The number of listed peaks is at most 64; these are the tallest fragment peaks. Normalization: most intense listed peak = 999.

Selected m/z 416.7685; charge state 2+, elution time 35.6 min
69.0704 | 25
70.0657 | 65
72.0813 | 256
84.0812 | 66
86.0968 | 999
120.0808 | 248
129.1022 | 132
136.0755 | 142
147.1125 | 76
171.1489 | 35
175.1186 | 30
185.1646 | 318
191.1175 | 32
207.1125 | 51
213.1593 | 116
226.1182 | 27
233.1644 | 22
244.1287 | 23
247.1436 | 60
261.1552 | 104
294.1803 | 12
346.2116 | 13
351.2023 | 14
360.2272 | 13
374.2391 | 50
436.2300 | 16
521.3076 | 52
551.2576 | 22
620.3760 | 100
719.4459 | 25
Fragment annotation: y1 = 147.11, y2 = 261.16, y3 = 374.24, y4 = 521.31, y5 = 620.38, y6 = 719.45, y6(2+) = 360.23, b2 = 213.16, y1-18 = 129.10, y2-17 = 244.13, a2 = 185.16, internal VF = 247.14, internal VVF = 346.21, immonium V = 72.08, immonium K-17 = 84.08, immonium L/I = 86.10, immonium F = 120.08
Putative IDs: {"LVVFLNK": "99%"}
Chemical formula: C41H69N9O9 | Bonds covered: 6 of 6 | Order not shown by the fragments: none

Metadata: Peptides were generated by digestion with trypsin. Acquisition was done on Q Exactive HF.